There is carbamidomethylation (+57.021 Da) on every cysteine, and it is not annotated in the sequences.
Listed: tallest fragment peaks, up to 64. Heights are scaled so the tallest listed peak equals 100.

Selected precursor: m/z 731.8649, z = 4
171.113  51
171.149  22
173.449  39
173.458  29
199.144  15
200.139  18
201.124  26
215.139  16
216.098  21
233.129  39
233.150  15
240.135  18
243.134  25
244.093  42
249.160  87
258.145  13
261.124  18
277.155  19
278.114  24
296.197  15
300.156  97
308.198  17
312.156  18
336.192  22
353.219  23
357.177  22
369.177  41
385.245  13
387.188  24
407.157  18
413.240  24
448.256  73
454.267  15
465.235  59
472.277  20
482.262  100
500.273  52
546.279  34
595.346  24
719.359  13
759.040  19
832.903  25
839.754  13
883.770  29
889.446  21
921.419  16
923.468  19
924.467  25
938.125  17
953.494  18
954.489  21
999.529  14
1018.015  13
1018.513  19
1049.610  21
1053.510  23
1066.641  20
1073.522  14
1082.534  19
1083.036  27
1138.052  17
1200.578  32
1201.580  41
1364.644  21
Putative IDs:
1. IYNELQEEKIDVMLDDRDEKPGFK [0.90]
Modified residues: none | Calculated mass: 2923.4273 Da | Error: +1.1 ppm | Share of listed intensity explained: 21% | Bond coverage: 8 of 23 | Protein: Proline--tRNA ligase (proS, Q8RIE2) | Protein's organism: Fusobacterium nucleatum | Precursor neutral mass: 2923.430 Da | Residues the ladder does not order: I1-Y2, N3-Q6, D11-D15, D16-K20, P21-K24
Labelled peaks: 249.16 (a2+), 277.16 (b2+), 448.26 (y4+), 546.28 (y9++), 832.90 (y14++), 889.45 (y15++), 953.49 (y16++), 1018.02 (y17++), 1018.51 (y17++ 13C), 1082.53 (y18++), 1083.04 (y18++ 13C), 1138.05 (y19-NH3++)

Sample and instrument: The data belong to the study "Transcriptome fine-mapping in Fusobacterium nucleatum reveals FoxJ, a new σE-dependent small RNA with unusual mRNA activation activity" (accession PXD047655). The sample derives from Fusobacterium nucleatum subsp. nucleatum ATCC 23726. Sample details: strain: ATCC 23726; material: cells; genome: NZ_CP028109.1. Proteolysis: trypsin. Mass spectrometer: Orbitrap Fusion. Fragmentation method: HCD.